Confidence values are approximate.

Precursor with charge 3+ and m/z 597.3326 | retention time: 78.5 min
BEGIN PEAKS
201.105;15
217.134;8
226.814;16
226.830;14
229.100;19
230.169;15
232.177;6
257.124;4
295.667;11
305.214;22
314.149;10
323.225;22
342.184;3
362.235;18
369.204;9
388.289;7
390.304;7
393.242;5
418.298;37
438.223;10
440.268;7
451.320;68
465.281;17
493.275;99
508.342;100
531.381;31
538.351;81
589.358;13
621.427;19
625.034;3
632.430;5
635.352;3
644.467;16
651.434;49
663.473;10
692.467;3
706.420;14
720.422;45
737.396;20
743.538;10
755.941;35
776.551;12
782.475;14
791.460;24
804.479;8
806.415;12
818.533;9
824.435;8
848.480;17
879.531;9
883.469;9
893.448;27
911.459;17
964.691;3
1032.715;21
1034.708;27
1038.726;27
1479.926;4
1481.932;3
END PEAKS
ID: [TMTpro]-GMPFSSPMLSK[TMTpro]
ID confidence: 99%
PTMs: a TMTpro tag on the N-terminus and a TMTpro tag on K11
Molecular formula: C68[13C]14H134N14[15N]4O21S2
Monoisotopic mass: 1788.9763 Da
Mass error: -0.2 ppm
Intensity explained: 41%
Bonds covered: 9 of 10
Protein: Uncharacterized protein (Bd0094, Q6MRI5)
Species: Bdellovibrio bacteriovorus
Precursor neutral mass: 1788.976 Da
Residues whose order the peaks leave open: P3-F4
Matched peaks:
BEGIN PEAKS
201.105;15 ?
217.134;8 ?
226.814;16 ?
226.830;14 ?
229.100;19 ?
230.169;15 ?
232.177;6 ?
257.124;4 ?
295.667;11 ?
305.214;22 whole tag
314.149;10 ?
323.225;22 ?
342.184;3 int PML
362.235;18 b1
369.204;9 ?
388.289;7 ?
390.304;7 ?
393.242;5 ?
418.298;37 ?
438.223;10 ?
440.268;7 y5++
451.320;68 y1
465.281;17 a2
493.275;99 b2
508.342;100 ?
531.381;31 ?
538.351;81 y2
589.358;13 ?
621.427;19 ?
625.034;3 ?
632.430;5 ?
635.352;3 ?
644.467;16 ?
651.434;49 y3
663.473;10 ?
692.467;3 ?
706.420;14 ?
720.422;45 ?
737.396;20 b4
743.538;10 ?
755.941;35 ?
776.551;12 ?
782.475;14 y4
791.460;24 ?
804.479;8 ?
806.415;12 b5-H2O
818.533;9 ?
824.435;8 b5
848.480;17 ?
879.531;9 y5
883.469;9 a6
893.448;27 b6-H2O
911.459;17 b6
964.691;3 ?
1032.715;21 ?
1034.708;27 ?
1038.726;27 ?
1479.926;4 ?
1481.932;3 ?
END PEAKS

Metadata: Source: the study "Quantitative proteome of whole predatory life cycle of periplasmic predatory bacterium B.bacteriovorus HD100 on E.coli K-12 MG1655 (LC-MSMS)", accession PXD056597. The material is from Bdellovibrio bacteriovorus HD100. Cleavage enzyme: trypsin. The experiment used Orbitrap Fusion Lumos as its mass spectrometer.